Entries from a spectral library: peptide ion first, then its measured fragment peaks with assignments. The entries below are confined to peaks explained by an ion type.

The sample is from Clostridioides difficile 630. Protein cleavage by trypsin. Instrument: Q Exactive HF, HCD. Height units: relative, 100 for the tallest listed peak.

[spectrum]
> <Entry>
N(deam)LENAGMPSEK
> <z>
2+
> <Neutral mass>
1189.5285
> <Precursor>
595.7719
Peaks
(102.06,7) <Imm-E>
(129.10,15) <y1-H2O>
(130.09,5) <y1-NH3>
(147.11,11) <y1>
(186.09,7) <NA internal>
(201.12,100) <a2>
(217.08,4) <SE internal>
(226.08,6) <EN-H2O internal>
(229.12,25) <b2>
(243.11,4) <NAG internal>
(243.13,2) <LE internal>
(244.09,2) <EN internal>
(258.14,4) <y2-H2O>
(276.16,6) <y2>
(296.12,6) <PSE-H2O internal>
(314.14,7) <PSE internal>
(363.19,7) <y3>
(442.23,11) <y4-H2O>
(460.24,82) <y4>
(543.25,4) <b5>
(591.28,8) <y5>
(648.30,30) <y6>
(719.34,15) <y7>
(816.36,5) <y8-NH3>
(833.38,18) <y8>
(944.41,5) <y9-H2O>
(945.41,6) <y9-NH3>
(962.42,13) <y9>
How sure: 0.98

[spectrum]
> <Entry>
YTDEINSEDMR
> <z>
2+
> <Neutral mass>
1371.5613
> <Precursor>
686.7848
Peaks
(102.06,2) <Imm-E>
(136.08,100) <Imm-Y>
(175.12,14) <y1>
(200.14,18) <IN-CO internal>
(217.08,15) <TD internal>
(228.13,6) <IN internal>
(237.12,47) <a2>
(245.08,18) <DE internal>
(247.11,12) <b2-H2O>
(265.12,19) <b2>
(289.13,3) <y2-NH3>
(306.16,75) <y2>
(328.11,2) <TDE-H2O internal>
(346.13,14) <TDE internal>
(358.16,2) <DEI internal>
(362.13,12) <b3-H2O>
(380.15,13) <b3>
(421.19,8) <y3>
(446.16,3) <NSED internal>
(481.19,6) <a4>
(491.18,5) <b4-H2O>
(509.19,12) <b4>
(550.23,6) <y4>
(637.26,20) <y5>
(734.28,13) <y6-NH3>
(751.30,75) <y6>
(864.39,45) <y7>
(975.42,8) <y8-H2O>
(993.43,27) <y8>
(1090.44,2) <y9-H2O>
(1091.44,5) <y9-NH3>
(1108.46,66) <y9>
(1209.51,19) <y10>
How sure: 0.99